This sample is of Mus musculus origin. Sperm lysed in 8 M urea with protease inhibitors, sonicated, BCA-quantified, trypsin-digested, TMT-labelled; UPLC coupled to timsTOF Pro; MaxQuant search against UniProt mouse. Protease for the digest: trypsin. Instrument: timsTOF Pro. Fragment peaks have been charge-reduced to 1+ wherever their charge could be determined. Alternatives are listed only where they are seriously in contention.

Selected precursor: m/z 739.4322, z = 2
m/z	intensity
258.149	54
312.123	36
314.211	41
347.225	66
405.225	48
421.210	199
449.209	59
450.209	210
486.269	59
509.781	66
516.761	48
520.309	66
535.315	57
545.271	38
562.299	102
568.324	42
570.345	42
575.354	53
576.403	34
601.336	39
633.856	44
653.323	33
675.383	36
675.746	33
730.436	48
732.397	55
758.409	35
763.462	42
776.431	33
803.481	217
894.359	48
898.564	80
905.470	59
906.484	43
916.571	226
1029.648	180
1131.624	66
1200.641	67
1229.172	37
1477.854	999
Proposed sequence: [-17.0265]-QSIHLLTELLSLK (very high)
Elemental formula: C68H116N16O20 | Calculated mass: 1476.8552 Da | Precursor mass error: -3.6 ppm | Explained intensity: 66% | Bond coverage: 7 of 12 | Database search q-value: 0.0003 | From protein: Uncharacterized protein C3orf20 homolog (Q8CDN1)
Annotated peaks: y3 (347.225), b4 (449.209), b9(2+) (509.781), b5-NH3 (545.271), b5 (562.299), y10-NH3(2+) (575.354), b11-NH3(2+) (601.336), b6 (675.383), parent-H2O(2+) (730.436), b7-H2O (758.409), b7 (776.431), y7 (803.481), y8-H2O (898.564), b8 (905.470), y8 (916.571), y9 (1029.648), b10 (1131.624), b11-H2O (1200.641), parent (1477.854)